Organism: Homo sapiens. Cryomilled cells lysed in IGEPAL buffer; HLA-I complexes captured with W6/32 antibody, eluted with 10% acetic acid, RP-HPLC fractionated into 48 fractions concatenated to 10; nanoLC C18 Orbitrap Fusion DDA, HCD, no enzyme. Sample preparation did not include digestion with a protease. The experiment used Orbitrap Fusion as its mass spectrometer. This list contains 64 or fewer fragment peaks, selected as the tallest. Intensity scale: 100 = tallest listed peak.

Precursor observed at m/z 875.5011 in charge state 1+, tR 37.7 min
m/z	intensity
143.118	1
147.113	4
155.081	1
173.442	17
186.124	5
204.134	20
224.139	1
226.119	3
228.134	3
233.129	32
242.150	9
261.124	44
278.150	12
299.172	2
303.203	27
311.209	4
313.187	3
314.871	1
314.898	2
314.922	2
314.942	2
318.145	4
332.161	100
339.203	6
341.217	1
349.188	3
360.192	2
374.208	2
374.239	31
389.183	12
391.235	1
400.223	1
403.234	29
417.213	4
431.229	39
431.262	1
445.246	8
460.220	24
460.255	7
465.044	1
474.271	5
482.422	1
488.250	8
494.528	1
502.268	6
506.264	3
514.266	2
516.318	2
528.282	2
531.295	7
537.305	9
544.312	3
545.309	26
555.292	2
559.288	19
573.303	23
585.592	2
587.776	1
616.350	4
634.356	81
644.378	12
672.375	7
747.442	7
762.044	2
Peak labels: 147.113 -> y1 | 204.134 -> y2 | 303.203 -> y3 | 374.239 -> y4 | 537.305 -> y5 | 634.356 -> y6 | 747.442 -> y7 | 242.150 -> b3 | 339.203 -> b4 | 502.268 -> b5 | 573.303 -> b6 | 672.375 -> b7 | 186.124 -> y2-H2O | 555.292 -> b6-H2O | 311.209 -> a4 | 474.271 -> a5 | 545.309 -> a6 | 644.378 -> a7 | 228.134 -> int(AVG) | 332.161 -> int(PYA) | 374.208 -> int(LPY) | 431.229 -> int(PYAV) | 445.246 -> int(ALPY) | 488.250 -> int(PYAVG)
Best hit: GALPYAVGK (99%)
PTMs: none
Molecular formula: C41H66N10O11
Calculated mass: 874.4913 Da
Error: +2.9 ppm
Species: Homo sapiens